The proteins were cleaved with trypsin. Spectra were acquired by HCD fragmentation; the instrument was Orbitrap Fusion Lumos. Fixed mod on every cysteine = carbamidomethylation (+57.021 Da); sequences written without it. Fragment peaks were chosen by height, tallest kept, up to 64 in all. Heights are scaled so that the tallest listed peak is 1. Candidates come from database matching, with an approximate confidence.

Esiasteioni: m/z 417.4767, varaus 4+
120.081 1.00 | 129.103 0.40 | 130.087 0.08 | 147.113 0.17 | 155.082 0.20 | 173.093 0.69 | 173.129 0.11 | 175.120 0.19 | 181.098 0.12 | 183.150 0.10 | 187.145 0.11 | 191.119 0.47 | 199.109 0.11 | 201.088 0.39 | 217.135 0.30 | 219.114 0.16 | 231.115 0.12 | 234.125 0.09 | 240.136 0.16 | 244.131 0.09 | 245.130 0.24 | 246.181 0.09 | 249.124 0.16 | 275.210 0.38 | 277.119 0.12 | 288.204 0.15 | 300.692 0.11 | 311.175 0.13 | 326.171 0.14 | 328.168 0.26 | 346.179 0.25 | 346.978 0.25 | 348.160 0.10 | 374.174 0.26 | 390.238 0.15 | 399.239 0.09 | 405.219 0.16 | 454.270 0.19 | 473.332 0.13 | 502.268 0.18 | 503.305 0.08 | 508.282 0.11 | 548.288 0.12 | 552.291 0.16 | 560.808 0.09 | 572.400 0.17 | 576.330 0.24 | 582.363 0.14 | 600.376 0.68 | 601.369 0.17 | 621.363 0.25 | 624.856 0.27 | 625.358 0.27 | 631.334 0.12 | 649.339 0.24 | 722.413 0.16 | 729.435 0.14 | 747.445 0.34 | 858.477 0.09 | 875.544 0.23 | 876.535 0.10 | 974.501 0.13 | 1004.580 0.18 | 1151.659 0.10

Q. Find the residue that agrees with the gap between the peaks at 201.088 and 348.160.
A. Gap of 147.072 observed, consistent with residue mass 147.068 for phenylalanine (F).

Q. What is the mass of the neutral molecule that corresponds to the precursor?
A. 1665.878 Da, where the mass equals 4 times (m/z − 1.00728).

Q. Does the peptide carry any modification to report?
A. No modifications to list.

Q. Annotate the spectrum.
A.
  120.081 imm(F)
  129.103 y1-H2O+
  130.087 y1-NH3+
  147.113 y1+
  173.093 a2+
  191.119 int(FA-CO)
  201.088 b2+
  217.135 int(PF-CO)
  219.114 int(FA)
  244.131 int(DK)
  245.130 int(PF)
  249.124 int(EF-CO)
  275.210 y2+
  277.119 int(EF)
  300.692 y5++
  326.171 int(PLD)
  348.160 b3+
  374.174 int(PFE)
  390.238 y3+
  405.219 int(FEK)
  454.270 int(PLDK)
  502.268 int(PFEK)
  576.330 y9++
  582.363 y5-H2O+
  600.376 y5+
  624.856 y10++
  625.358 y10++ isotope
  649.339 int(PFEKF)
  729.435 y6-H2O+
  747.445 y6+
  875.544 y7+
  1004.580 y8+
  1151.659 y9+

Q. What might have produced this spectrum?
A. AEFAPFEKFPLDKK
How sure: almost certain

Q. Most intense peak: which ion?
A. What appears at m/z 120.081 is imm(F), namely the immonium ion of phenylalanine.

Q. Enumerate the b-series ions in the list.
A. b2 and b3.